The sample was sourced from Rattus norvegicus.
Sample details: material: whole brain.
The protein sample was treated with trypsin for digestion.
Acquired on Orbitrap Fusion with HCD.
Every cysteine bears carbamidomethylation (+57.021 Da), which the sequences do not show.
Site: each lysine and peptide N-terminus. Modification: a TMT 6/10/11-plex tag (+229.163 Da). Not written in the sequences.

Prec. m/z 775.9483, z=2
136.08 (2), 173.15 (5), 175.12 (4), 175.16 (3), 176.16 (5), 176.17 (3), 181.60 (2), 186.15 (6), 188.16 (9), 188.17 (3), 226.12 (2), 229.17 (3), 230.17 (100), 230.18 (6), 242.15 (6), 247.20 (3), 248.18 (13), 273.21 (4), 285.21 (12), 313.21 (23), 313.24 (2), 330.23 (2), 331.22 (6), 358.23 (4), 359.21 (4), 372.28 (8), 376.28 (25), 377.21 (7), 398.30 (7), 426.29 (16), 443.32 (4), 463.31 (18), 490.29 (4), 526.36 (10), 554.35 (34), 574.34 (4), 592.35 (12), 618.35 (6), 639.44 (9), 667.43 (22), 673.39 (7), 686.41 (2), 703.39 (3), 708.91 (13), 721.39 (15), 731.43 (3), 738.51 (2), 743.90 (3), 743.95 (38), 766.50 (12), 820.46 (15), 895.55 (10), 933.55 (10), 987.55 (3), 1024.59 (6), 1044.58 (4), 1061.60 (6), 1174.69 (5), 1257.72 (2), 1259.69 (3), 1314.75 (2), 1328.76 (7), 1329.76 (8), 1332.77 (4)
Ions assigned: 376.28 -> y1 +K | 463.31 -> y2 +S | 592.35 -> y3 +E | 721.39 -> y4 +E | 820.46 -> y5 +V | 933.55 -> y6 +L | 1061.60 -> y7 +Q | 1174.69 -> y8 +L | 377.21 -> b1 +M(+15.99) | 490.29 -> b2 +L | 618.35 -> b3 +Q | 731.43 -> b4 +L | 574.34 -> y3-H2O | 703.39 -> y4-H2O | 1044.58 -> y7-NH3 | 426.29 -> b2-CH4SO | 554.35 -> b3-CH4SO | 667.43 -> b4-CH4SO | 766.50 -> b5-CH4SO | 895.55 -> b6-CH4SO | 1024.59 -> b7-CH4SO | 743.95 -> parent-CH4SO++ | 230.17 -> whole tag
Likeliest peptide: M(+15.99)LQLVEESK, probability 99%
Formula: C62[13C]8H121N13[15N]2O21S
Explained intensity: 62%
Bonds covered: 8 of 8
Species: Rattus norvegicus
Neutral mass: 1549.882 Da